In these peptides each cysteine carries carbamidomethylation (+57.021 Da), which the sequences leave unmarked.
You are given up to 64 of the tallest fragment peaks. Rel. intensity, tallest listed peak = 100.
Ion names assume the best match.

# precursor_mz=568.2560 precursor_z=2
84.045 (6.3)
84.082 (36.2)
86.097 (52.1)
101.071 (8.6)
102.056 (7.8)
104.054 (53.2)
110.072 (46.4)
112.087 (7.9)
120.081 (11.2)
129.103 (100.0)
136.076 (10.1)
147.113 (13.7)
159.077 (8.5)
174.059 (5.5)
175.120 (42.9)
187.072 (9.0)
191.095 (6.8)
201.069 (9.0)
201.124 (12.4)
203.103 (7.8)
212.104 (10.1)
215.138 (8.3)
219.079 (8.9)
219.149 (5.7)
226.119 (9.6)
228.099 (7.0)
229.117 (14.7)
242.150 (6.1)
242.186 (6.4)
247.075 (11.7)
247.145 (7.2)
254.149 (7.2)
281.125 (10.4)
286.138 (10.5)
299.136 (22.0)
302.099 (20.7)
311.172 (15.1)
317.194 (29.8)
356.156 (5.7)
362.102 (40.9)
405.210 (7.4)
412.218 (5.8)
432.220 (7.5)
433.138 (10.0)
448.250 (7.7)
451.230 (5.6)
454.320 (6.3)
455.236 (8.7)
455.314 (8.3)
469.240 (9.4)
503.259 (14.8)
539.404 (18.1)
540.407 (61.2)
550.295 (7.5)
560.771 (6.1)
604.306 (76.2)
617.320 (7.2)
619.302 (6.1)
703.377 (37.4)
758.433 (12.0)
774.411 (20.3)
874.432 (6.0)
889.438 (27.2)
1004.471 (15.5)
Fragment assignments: 104.054 (imm M), 112.087 (imm R-17), 175.120 (y(1)), 219.079 (a(2)), 247.075 (b(2)), 286.138 (DAV internal), 302.099 (DDA internal), 317.194 (y(3)), 362.102 (b(3)), 432.220 (y(4)), 433.138 (b(4)), 503.259 (y(5)), 604.306 (y(6)), 703.377 (y(7)), 774.411 (y(8)), 889.438 (y(9)), 1004.471 (y(10))
Candidate: MDDAVTADAAR
Reliability: 0.99
PTMs: none
Elemental formula: C44H74N14O19S
Monoisotopic mass: 1134.4975 Da
Error: -0.1 ppm
Backbone bonds with an ion: 9 of 10
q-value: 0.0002
Protein match: beta-N-acetylhexosaminidase (exo I2, A0ABY3Z5X8)
Species: Streptomyces rimosus
Order not fixed by the main ion series: none

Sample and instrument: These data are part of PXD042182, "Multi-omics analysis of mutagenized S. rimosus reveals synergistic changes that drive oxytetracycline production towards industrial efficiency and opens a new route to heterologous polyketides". The specimen is from Streptomyces rimosus subsp. rimosus. Experimental condition: material: cells. Protease for the digest: trypsin. Analysis was carried out on Q Exactive HF. Processing: isotope clusters collapsed and converted to charge 1; other peaks left as measured.